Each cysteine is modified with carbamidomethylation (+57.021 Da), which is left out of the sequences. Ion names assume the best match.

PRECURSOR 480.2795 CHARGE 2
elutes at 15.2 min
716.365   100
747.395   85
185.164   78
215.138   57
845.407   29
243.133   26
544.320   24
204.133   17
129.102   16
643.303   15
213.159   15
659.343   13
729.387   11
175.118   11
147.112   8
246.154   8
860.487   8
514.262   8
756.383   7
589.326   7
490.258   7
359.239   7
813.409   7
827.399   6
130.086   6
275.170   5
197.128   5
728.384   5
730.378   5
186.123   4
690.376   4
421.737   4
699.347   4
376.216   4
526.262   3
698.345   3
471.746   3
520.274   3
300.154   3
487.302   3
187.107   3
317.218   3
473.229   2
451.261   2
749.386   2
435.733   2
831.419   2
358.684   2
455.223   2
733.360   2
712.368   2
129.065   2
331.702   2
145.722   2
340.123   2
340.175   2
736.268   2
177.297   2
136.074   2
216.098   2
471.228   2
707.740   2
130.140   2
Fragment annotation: 147.11 y1, 204.13 y2, 275.17 y3, 376.22 y4, 490.26 y5, 589.33 y6, 690.38 y7, 747.40 y8, 860.49 y9, 213.16 b2, 129.10 y1-H2O, 130.09 y1-NH3, 186.12 y2-H2O, 187.11 y2-NH3, 473.23 y5-NH3, 729.39 y8-H2O, 421.74 y9-H2O²⁺, 185.16 a2
Top candidate: VIGTVNTAGK
Est. probability: 0.99
Molecular formula: C41H74N12O14
Calculated mass: 958.5447 Da
Error: -0.3 ppm
Share of listed intensity explained: 42%
Bonds covered: 9 of 9
Species: Caenorhabditis elegans
Neutral mass: 958.544 Da

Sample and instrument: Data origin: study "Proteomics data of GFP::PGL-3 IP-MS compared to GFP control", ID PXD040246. Species sampled: Caenorhabditis elegans. Recorded for this sample: material: embryos; treatment: heat stress (26 °C); extract: GFP-Trap immunoprecipitation. Digestion was done with trypsin. Fragmentation: HCD; instrument: Orbitrap Exploris 480.